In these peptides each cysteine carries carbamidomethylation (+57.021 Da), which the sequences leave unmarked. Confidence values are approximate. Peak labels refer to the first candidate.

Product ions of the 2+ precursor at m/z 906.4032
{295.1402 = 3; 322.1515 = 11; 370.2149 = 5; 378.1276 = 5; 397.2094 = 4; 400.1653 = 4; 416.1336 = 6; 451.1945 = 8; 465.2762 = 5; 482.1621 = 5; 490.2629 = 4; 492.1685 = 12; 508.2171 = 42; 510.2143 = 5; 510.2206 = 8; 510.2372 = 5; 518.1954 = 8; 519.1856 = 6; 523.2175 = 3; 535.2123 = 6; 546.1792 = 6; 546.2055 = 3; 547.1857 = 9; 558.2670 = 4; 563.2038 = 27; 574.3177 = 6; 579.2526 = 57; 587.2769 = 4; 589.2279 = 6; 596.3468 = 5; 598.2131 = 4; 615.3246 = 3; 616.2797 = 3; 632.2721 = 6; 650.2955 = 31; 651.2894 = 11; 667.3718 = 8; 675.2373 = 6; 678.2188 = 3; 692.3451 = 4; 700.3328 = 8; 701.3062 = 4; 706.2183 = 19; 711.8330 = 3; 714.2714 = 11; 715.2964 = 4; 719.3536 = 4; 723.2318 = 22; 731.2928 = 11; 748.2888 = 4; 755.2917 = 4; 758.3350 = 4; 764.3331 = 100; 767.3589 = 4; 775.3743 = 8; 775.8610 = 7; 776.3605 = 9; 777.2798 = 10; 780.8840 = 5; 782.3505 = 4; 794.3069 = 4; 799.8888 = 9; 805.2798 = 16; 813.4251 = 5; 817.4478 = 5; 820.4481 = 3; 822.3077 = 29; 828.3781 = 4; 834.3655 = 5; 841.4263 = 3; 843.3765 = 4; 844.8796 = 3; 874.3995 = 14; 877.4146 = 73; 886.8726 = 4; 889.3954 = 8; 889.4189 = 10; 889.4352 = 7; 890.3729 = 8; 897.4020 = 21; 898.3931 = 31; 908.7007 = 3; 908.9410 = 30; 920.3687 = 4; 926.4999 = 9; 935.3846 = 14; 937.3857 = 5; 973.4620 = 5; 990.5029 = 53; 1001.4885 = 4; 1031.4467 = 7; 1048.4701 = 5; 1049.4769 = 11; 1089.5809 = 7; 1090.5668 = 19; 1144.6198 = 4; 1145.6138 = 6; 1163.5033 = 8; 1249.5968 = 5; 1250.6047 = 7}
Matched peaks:
322.1515: y2 +M[Oxidation]R
451.1945: y3 +E
508.2171: y4 +G
579.2526: y5 +A
650.2955: y6 +A
764.3331: y7 +N
877.4146: y8 +L
990.5029: y9 +L
1089.5809: y10 +V
1249.5968: y11 +C
378.1276: b3 +FDD
492.1685: b4 +N
563.2038: b5 +A
723.2318: b6 +C
822.3077: b7 +V
935.3846: b8 +L
1048.4701: b9 +L
632.2721: y6-H2O
700.3328: y7-CH4SO
926.4999: y9-CH4SO
973.4620: y9-NH3
546.1792: b5-NH3
706.2183: b6-NH3
805.2798: b7-NH3
1031.4467: b9-NH3
535.2123: a5
794.3069: a7
874.3995: precursor-CH4SO²⁺
897.4020: precursor-H2O²⁺
1250.6047: y11 isotope
Sequence: FDDNACVLLNAAGEM[Oxidation]R, probability 99%
PTMs: oxidation on M15
Mass error: -3.3 ppm
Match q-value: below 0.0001

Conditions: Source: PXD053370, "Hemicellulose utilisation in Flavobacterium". The sample was taken from Flavobacterium sp. F52. Sample details: material: whole cells; medium: minimal A medium with glucose. Peptides were produced with trypsin as the protease. Instrument for these spectra: Orbitrap Fusion.